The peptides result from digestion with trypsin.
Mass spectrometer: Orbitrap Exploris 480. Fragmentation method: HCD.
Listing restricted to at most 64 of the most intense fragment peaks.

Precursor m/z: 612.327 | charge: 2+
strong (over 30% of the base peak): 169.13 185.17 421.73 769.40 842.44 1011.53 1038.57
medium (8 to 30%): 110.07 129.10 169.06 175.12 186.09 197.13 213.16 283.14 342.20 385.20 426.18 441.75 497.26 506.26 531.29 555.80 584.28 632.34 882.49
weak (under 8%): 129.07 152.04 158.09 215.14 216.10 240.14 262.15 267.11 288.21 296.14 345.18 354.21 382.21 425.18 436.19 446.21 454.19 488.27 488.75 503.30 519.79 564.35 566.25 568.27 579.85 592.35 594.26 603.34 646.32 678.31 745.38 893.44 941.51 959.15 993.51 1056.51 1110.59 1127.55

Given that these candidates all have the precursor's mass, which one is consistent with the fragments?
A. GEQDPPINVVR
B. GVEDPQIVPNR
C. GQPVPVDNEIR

Chosen: C (GQPVPVDNEIR). Ion types: b and y; matched: 1 for A, 1 for B and 13 for C.

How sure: confident, 99%
Ion assignments: y1 = 175.12, y2 = 288.21, y4 = 531.29, y5 = 646.32, y6 = 745.38, y7 = 842.44, y7^2 = 421.73, y8 = 941.51, y9 = 1038.57, y9^2 = 519.79, b2 = 186.09, b3 = 283.14, b4 = 382.21, b2-NH3 = 169.06, a2 = 158.09, a4 = 354.21